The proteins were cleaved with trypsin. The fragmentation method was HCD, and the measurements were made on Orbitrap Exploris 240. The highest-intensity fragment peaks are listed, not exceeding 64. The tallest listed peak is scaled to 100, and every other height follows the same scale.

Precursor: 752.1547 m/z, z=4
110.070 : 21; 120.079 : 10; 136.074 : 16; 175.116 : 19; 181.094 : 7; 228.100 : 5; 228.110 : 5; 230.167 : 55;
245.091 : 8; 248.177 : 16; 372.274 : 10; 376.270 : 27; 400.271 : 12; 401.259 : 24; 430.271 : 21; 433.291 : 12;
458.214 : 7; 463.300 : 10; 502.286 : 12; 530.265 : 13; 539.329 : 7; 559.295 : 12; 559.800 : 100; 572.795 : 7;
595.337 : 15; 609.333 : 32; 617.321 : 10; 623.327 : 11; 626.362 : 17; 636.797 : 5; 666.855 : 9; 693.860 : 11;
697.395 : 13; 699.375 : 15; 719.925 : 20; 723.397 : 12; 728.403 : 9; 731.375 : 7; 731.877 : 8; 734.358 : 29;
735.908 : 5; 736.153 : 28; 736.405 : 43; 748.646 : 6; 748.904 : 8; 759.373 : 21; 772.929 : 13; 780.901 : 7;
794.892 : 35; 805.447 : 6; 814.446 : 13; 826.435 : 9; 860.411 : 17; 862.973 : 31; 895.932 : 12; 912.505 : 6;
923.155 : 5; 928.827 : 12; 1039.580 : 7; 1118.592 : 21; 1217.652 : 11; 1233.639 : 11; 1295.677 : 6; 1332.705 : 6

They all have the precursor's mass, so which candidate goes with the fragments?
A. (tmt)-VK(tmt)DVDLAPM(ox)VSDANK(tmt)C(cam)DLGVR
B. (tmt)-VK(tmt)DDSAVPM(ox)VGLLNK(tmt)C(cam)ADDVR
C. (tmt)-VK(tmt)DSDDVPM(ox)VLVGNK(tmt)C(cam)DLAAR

Candidate C, (tmt)-VK(tmt)DSDDVPM(ox)VLVGNK(tmt)C(cam)DLAAR. Matched fragment ions of the b and y series: 2 for A, 3 for B and 14 for C.

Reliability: 99%
Ion assignments: [(175.116, "y1"), (230.167, "intact tag"), (401.259, "b3^2"), (430.271, "y4"), (502.286, "b5^2"), (559.800, "b6^2"), (609.333, "b7^2"), (617.321, "y9^2"), (666.855, "y10^2"), (723.397, "y11^2"), (731.375, "b9^2"), (731.877, "b9^2 M+1"), (736.153, "precursor-CH4SO^4"), (736.405, "precursor-CH4SO^4 M+1"), (772.929, "y12^2"), (1118.592, "b6"), (1217.652, "b7"), (1233.639, "y9"), (1332.705, "y10")]